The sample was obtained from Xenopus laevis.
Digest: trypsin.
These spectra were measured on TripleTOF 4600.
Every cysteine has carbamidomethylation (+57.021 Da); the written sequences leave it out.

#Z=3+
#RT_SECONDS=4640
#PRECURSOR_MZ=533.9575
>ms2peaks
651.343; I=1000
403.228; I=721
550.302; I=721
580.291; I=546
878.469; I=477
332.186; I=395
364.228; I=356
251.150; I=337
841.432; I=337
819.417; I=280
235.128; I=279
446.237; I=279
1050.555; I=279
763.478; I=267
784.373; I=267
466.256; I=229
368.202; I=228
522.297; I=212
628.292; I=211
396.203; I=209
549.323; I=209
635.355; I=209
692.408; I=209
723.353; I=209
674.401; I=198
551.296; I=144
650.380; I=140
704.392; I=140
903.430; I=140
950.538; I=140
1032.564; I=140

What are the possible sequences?
1) LHILASGADATFANAK, 99%

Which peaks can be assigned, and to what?
mz,ion
651.343,y6
403.228,y4
550.302,y5
878.469,b9
332.186,y3
364.228,b3
251.150,b2
1050.555,b11
466.256,b10-H2O++
692.408,b7
674.401,b7-H2O